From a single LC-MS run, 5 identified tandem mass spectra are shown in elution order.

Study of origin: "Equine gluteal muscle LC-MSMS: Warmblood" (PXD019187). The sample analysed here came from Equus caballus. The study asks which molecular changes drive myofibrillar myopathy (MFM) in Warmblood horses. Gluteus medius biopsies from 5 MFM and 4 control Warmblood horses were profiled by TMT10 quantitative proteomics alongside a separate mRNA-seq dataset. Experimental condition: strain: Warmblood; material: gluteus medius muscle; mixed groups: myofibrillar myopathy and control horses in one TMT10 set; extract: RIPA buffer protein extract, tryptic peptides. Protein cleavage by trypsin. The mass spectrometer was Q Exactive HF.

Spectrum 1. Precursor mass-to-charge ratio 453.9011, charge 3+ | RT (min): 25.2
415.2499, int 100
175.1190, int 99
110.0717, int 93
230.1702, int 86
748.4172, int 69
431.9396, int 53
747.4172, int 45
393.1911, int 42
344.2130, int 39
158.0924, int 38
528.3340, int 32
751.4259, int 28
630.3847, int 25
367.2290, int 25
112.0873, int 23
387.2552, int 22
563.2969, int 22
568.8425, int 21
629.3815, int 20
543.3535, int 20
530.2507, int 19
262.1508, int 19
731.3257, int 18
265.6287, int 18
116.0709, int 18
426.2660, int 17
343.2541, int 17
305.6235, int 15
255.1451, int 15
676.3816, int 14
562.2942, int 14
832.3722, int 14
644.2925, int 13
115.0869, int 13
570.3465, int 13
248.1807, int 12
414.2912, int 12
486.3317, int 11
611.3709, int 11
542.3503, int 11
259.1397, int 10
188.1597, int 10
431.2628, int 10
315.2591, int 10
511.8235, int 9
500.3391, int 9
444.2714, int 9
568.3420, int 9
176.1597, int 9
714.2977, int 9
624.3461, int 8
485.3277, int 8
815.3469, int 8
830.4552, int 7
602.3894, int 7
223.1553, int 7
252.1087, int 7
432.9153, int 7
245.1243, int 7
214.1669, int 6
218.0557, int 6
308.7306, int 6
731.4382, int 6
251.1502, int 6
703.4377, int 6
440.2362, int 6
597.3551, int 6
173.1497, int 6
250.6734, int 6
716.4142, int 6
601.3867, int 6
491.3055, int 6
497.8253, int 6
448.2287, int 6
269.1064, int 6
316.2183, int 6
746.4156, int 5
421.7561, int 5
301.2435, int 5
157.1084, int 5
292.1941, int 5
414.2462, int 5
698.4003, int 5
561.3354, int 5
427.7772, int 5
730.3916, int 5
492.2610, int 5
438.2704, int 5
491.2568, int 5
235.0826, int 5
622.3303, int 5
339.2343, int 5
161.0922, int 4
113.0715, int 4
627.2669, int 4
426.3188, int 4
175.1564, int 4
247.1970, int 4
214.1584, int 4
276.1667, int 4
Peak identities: 110.0717 = H immonium, 112.0873 = R-NH3 immonium, 157.1084 = y1-H2O, 158.0924 = y1-NH3, 175.1190 = y1, 230.1702 = intact tag, 245.1243 = y2-NH3, 252.1087 = internal NH, 262.1508 = y2, 265.6287 = y4^2, 269.1064 = internal HM, 316.2183 = a1, 344.2130 = b1, 387.2552 = a2, 393.1911 = y3, 415.2499 = b2, 448.2287 = prec-NH3^3, 500.3391 = a3, 528.3340 = b3, 530.2507 = y4, 601.3867 = a4, 611.3709 = b4-H2O, 627.2669 = y5-NH3, 629.3815 = b4, 644.2925 = y5, 698.4003 = b5-H2O, 714.2977 = y6-NH3, 716.4142 = b5, 731.3257 = y6, 815.3469 = y7-NH3, 830.4552 = b6, 832.3722 = y7
Best candidate: [TMT6plex]-NAITSNHMSR (prob. 0.99)
Matched intensity: 51%
Order not shown by the fragments: none

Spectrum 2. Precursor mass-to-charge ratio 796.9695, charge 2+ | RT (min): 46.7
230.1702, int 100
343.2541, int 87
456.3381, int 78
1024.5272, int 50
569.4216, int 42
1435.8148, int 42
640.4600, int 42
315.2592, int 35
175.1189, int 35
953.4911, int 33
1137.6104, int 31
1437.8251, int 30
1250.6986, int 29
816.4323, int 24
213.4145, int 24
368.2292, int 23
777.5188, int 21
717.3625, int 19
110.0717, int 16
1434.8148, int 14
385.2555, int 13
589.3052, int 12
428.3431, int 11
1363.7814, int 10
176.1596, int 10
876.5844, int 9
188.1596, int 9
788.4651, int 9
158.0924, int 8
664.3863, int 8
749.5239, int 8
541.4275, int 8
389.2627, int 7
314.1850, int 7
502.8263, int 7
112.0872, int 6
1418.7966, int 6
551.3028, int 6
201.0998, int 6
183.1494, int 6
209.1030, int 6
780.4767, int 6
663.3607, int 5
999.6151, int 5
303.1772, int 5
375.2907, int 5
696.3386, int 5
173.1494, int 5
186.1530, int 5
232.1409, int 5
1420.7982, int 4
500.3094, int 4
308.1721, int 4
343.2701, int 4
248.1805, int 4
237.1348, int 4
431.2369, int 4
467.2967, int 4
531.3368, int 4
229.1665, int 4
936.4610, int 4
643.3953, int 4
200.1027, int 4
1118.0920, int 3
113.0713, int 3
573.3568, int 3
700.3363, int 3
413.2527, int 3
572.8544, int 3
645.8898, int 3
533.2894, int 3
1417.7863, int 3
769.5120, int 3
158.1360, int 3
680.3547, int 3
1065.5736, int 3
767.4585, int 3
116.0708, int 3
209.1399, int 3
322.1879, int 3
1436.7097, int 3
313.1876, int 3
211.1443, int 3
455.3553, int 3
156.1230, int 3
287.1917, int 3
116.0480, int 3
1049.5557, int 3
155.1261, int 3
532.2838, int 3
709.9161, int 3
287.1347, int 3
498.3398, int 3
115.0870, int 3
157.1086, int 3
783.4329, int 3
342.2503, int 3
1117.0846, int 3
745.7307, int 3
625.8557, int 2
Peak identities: 110.0717 = H immonium, 112.0872 = R-NH3 immonium, 157.1086 = y1-H2O, 158.0924 = y1-NH3, 175.1189 = y1, 200.1027 = internal QA, 209.1030 = internal AH, 209.1399 = internal HV-CO, 230.1702 = intact tag, 232.1409 = y2, 237.1348 = internal HV, 287.1347 = internal QGT, 303.1772 = y3, 308.1721 = internal AHV, 315.2592 = a1, 322.1879 = internal IAH, 343.2541 = b1, 428.3431 = a2, 431.2369 = y4, 456.3381 = b2, 502.8263 = b7^2, 531.3368 = b8^2, 532.2838 = y5, 541.4275 = a3, 569.4216 = b3, 572.8544 = b9-H2O^2, 573.3568 = b9-H2O^2 13C, 589.3052 = y6, 625.8557 = y12^2, 640.4600 = b4, 645.8898 = b10^2, 700.3363 = y7-NH3, 709.9161 = b12^2, 717.3625 = y7, 749.5239 = a5, 777.5188 = b5, 788.4651 = prec-NH3^2, 816.4323 = y8, 876.5844 = b6, 936.4610 = y9-NH3, 953.4911 = y9, 1024.5272 = y10, 1137.6104 = y11, 1250.6986 = y12
Best candidate: [TMT6plex]-LLIAHVQGTQAGR (prob. 0.99)
Matched intensity: 69%
Order not shown by the fragments: none

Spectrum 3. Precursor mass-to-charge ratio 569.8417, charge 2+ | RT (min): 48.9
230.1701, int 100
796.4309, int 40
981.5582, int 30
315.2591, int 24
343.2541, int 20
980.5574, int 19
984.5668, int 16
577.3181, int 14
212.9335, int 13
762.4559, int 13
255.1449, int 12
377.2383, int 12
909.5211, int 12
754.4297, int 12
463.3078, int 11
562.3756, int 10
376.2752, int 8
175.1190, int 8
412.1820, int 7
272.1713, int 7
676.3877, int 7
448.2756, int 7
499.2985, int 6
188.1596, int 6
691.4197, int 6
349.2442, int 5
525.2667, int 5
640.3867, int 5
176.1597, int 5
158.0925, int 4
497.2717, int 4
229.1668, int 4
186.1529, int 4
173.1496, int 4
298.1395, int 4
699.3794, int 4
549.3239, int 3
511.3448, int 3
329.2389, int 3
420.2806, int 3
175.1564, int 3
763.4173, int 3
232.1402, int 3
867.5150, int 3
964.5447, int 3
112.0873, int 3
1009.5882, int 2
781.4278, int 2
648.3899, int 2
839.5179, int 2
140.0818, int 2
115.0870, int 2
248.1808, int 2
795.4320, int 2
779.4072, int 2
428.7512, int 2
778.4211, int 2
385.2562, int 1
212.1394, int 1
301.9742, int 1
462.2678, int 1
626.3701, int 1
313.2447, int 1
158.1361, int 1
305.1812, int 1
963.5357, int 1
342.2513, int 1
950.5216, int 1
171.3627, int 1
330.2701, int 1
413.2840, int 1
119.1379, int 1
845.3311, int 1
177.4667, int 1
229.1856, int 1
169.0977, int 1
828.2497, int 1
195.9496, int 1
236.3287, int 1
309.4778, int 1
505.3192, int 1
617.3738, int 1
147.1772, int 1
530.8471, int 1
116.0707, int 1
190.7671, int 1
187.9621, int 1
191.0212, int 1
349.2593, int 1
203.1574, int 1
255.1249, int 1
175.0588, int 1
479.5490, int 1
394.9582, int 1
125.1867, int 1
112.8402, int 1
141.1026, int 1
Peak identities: 112.0873 = R-NH3 immonium, 158.0925 = y1-NH3, 175.1190 = y1, 230.1701 = intact tag, 255.1449 = y2-NH3, 272.1713 = y2, 298.1395 = internal PAE, 315.2591 = a1, 343.2541 = b1, 385.2562 = y3, 412.1820 = internal PAEN, 499.2985 = y4, 511.3448 = b3, 525.2667 = internal PAENL, 640.3867 = b4, 699.3794 = y6, 754.4297 = b5, 778.4211 = y7-H2O, 779.4072 = y7-NH3, 796.4309 = y7, 839.5179 = a6, 867.5150 = b6
Best candidate: [TMT6plex]-IPAENLPR (prob. 0.99)
Matched intensity: 48%
Order not shown by the fragments: none

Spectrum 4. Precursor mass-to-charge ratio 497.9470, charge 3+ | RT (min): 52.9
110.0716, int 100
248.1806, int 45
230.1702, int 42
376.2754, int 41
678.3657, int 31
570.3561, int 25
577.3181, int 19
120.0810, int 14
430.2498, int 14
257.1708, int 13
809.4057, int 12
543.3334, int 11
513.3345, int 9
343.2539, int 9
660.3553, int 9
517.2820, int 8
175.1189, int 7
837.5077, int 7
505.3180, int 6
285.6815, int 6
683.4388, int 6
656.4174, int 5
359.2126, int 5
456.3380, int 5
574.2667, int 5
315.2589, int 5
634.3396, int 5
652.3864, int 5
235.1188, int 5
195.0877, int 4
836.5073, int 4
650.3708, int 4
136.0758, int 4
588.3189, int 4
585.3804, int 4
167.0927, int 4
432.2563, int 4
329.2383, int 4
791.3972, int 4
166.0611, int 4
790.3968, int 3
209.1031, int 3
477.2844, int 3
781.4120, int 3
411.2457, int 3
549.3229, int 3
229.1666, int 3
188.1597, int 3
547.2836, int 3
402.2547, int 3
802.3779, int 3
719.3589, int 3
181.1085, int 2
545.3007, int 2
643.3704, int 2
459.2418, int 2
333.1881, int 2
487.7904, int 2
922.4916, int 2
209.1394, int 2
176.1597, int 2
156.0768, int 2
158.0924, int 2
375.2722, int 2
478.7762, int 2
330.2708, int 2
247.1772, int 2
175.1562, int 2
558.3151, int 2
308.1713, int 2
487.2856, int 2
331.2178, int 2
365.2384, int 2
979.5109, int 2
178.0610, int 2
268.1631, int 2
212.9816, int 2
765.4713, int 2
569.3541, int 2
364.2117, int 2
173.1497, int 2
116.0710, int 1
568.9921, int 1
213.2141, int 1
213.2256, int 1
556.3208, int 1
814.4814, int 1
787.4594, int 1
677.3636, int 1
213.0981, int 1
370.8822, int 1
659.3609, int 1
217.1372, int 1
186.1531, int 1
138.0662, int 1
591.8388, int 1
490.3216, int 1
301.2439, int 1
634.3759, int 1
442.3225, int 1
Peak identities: 110.0716 = H immonium, 120.0810 = F immonium, 167.0927 = internal GH-CO, 195.0877 = internal GH, 230.1702 = intact tag, 257.1708 = y2^2, 285.6815 = y3^2, 308.1713 = internal IGH, 331.2178 = a1, 359.2126 = b1, 376.2754 = y1, 402.2547 = a2, 430.2498 = b2, 513.3345 = y2, 549.3229 = a3, 558.3151 = y8-H2O^2, 570.3561 = y3, 577.3181 = b3, 650.3708 = a4, 660.3553 = b4-H2O, 678.3657 = b4, 683.4388 = y4, 781.4120 = a5, 791.3972 = b5-H2O, 809.4057 = b5, 814.4814 = y5, 922.4916 = b6, 979.5109 = b7
Best candidate: [TMT6plex]-EAFTMIGHK[TMT6plex] (prob. 0.99)
Matched intensity: 60%
Order not shown by the fragments: none

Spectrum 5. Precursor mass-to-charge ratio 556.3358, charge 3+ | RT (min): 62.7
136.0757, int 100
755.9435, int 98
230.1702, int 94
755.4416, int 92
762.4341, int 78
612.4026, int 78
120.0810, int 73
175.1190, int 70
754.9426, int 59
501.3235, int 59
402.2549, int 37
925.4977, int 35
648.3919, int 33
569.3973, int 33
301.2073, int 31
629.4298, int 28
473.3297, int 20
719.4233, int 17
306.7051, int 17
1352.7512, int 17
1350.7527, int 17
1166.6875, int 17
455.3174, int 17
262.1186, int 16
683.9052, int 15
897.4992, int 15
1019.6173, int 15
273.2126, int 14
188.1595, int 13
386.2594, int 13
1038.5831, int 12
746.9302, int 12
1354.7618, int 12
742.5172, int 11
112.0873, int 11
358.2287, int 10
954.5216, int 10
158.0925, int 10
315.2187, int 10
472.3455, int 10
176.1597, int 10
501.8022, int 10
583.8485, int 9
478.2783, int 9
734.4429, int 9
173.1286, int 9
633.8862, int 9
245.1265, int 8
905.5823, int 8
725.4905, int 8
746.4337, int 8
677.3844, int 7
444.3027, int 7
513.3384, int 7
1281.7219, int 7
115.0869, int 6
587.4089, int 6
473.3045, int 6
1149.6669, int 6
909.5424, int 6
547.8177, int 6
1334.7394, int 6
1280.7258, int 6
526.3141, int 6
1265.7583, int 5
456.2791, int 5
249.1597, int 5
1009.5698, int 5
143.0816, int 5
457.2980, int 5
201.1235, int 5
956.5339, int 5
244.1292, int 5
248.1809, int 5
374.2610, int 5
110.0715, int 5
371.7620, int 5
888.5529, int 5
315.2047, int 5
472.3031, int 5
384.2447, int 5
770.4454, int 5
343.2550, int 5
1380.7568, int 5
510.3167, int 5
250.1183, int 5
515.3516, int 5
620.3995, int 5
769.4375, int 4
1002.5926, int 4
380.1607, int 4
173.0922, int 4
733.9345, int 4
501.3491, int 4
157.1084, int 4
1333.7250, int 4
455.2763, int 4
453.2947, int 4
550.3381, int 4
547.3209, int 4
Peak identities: 112.0873 = R-NH3 immonium, 120.0810 = F immonium, 136.0757 = Y immonium, 157.1084 = y1-H2O, 158.0925 = y1-NH3, 173.1286 = internal TV-CO, 175.1190 = y1, 201.1235 = internal TV, 230.1702 = intact tag, 262.1186 = internal FN, 273.2126 = a1, 301.2073 = b1, 306.7051 = y3-NH3^2, 315.2187 = y3^2, 371.7620 = y4^2, 374.2610 = a2, 384.2447 = b2-H2O, 402.2549 = b2, 453.2947 = y5^2, 455.3174 = internal PK[TMT6plex], 456.2791 = y9^3, 473.3297 = a3, 501.3235 = b3, 501.8022 = y6-NH3^2, 510.3167 = y6^2, 515.3516 = y2-NH3, 550.3381 = prec-H2O^3, 583.8485 = y7^2, 612.4026 = y3-NH3, 620.3995 = a4, 629.4298 = y3, 648.3919 = b4, 683.9052 = y9^2, 725.4905 = y4-NH3, 734.4429 = a5, 742.5172 = y4, 762.4341 = b5, 888.5529 = y5-NH3, 897.4992 = a6, 905.5823 = y5, 925.4977 = b6, 1002.5926 = y6-NH3, 1019.6173 = y6, 1038.5831 = b7, 1149.6669 = y7-NH3, 1166.6875 = y7, 1265.7583 = y8
Best candidate: [TMT6plex]-ATVFNYLPK[TMT6plex]R (prob. 0.99)
Matched intensity: 62%
Order not shown by the fragments: P8-K9